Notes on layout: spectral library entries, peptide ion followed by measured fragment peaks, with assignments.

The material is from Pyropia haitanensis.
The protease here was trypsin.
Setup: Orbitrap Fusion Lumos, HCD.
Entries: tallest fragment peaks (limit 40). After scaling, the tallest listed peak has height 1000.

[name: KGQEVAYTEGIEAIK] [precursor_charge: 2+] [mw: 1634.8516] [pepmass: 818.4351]
147.112 ... 306 (y1+)
178.210 ... 711
178.248 ... 598
260.199 ... 261 (y2+)
358.700 ... 249
776.397 ... 342 (b7+)
809.958 ... 302
1006.525 ... 368 (y9-NH3+)
1023.529 ... 442 (y9+)
1024.575 ... 264
1063.512 ... 1000 (b10+)
1094.579 ... 751 (y10+)
1176.607 ... 330 (b11+)
1305.636 ... 344 (b12+)
1322.683 ... 302 (y12+)
1376.650 ... 563 (b13+)
1507.726 ... 365
Conf.: 99%

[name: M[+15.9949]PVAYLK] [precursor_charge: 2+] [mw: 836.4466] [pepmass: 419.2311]
129.102 ... 684 (y1-H2O+)
130.086 ... 687 (y1-NH3+)
136.075 ... 251 (Imm-Y)
147.112 ... 1000 (y1+)
169.133 ... 213
178.214 ... 107
181.096 ... 210 (b2-CH4SO+)
197.129 ... 127
200.074 ... 118
207.113 ... 139
235.108 ... 151
245.095 ... 111 (b2+)
249.160 ... 108
250.156 ... 311
260.197 ... 562 (y2+)
268.166 ... 396 (internal PVA)
278.150 ... 443
280.166 ... 156 (b3-CH4SO+)
302.181 ... 181
306.147 ... 121
334.177 ... 208 (internal VAY)
344.165 ... 148 (b3+)
345.714 ... 235 (y6++)
350.705 ... 175
387.232 ... 981 (p-CH4SO++)
403.233 ... 204
415.203 ... 164 (b4+)
423.262 ... 580 (y3+)
431.231 ... 285 (internal PVAY)
441.214 ... 145
486.272 ... 214
494.298 ... 591 (y4+)
514.268 ... 787 (b5-CH4SO+)
544.311 ... 91 (internal PVAYL)
593.366 ... 422 (y5+)
599.357 ... 503
603.353 ... 289
627.351 ... 670 (b6-CH4SO+)
645.365 ... 92
690.420 ... 509 (y6+)
Conf.: 99%

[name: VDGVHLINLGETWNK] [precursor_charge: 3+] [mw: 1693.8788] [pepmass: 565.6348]
143.118 ... 307
159.092 ... 207 (Imm-W)
171.112 ... 345
178.202 ... 143
178.239 ... 326
187.108 ... 139 (a2+)
215.103 ... 157 (b2+)
261.157 ... 318 (y2+)
270.181 ... 209
294.155 ... 178 (internal GVH)
402.246 ... 161
409.187 ... 192 (internal DGVH)
447.242 ... 183 (y3+)
459.270 ... 848
460.266 ... 152
498.774 ... 149
522.270 ... 210
548.280 ... 378 (y4+)
557.269 ... 160
558.339 ... 471
621.338 ... 286 (b6+)
622.334 ... 132
629.375 ... 525
635.360 ... 214
662.845 ... 132 (y11++)
677.333 ... 285 (y5+)
700.413 ... 501
734.365 ... 1000
741.410 ... 174
749.385 ... 178
771.452 ... 440
798.415 ... 210 (y14++)
842.490 ... 206
847.459 ... 135
848.464 ... 627 (b8+)
943.531 ... 250 (b9-H2O+)
944.517 ... 136 (b9-NH3+)
961.495 ... 300
1014.580 ... 174
1074.571 ... 222 (y9+)
Conf.: 99%

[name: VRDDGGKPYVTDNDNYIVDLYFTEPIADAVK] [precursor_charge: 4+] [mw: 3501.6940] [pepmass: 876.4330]
178.226 ... 1000
287.102 ... 224
328.191 ... 166 (internal IVD)
358.140 ... 161
432.248 ... 159 (y4+)
503.291 ... 170 (y5+)
713.425 ... 948 (y7+)
728.370 ... 363 (b7+)
729.391 ... 124
757.734 ... 162
766.863 ... 215 (b14++)
767.349 ... 138
815.382 ... 139 (b15-NH3++)
823.879 ... 647 (b15++)
824.387 ... 738 (b15++ isotope)
825.408 ... 135 (b8+)
842.473 ... 277 (y8+)
891.408 ... 196
896.898 ... 236 (b16-NH3++)
905.419 ... 888 (b16++)
929.526 ... 301
943.516 ... 544 (y9+)
961.967 ... 309 (b17++)
962.455 ... 233
988.479 ... 157 (b9+)
1011.489 ... 191 (b18++)
1060.505 ... 141 (b19-NH3++)
1069.000 ... 730 (b19++)
1070.532 ... 204 (b10-NH3+)
1072.563 ... 142 (y10-H2O+)
1087.573 ... 207 (b10+)
1090.583 ... 664 (y10+)
1126.030 ... 172
1126.514 ... 144
1135.109 ... 340
1253.649 ... 412 (y11+)
1254.636 ... 200
1646.302 ... 123
1858.963 ... 210
1860.060 ... 150
Conf.: 99%